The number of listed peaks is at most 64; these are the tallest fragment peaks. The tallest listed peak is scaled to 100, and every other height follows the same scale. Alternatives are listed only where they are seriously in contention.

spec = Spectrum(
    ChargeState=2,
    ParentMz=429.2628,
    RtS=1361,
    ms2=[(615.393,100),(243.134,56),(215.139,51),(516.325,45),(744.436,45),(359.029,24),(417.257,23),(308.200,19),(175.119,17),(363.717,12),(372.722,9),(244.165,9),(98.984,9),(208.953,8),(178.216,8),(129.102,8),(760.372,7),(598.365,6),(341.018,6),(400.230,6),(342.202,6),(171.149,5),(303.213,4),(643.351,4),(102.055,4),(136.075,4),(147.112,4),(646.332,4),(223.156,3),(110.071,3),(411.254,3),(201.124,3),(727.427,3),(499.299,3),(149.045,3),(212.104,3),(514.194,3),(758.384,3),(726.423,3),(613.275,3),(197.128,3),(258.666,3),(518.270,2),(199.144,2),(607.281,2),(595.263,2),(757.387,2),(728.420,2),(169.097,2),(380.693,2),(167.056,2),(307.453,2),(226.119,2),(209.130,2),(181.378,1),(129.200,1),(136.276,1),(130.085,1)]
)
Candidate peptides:
1. IEVVNRK	0.70
2. LEVVNKR	0.20
Another sequence also explains some of the peaks.
Observed mass: 856.511 Da
Annotation, assuming the first:
y5: 615.39
b2: 243.13
a2: 215.14
y4: 516.33
y6: 744.44
y3: 417.26
y5^2: 308.20
y6-H2O^2: 363.72
y6^2: 372.72
y1-H2O: 129.10
y5-NH3: 598.37
y3-NH3: 400.23
b3: 342.20
int. VV-CO: 171.15
y2: 303.21
imm. E: 102.06
y1: 147.11
y4-NH3: 499.30
y6-H2O: 726.42
y4^2: 258.67
int. VV: 199.14
y1-NH3: 130.09

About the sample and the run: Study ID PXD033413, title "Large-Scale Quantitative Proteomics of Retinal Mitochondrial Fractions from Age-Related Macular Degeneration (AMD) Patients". The sample was taken from Homo sapiens. Cleaved with trypsin. Acquired on Orbitrap Fusion Lumos.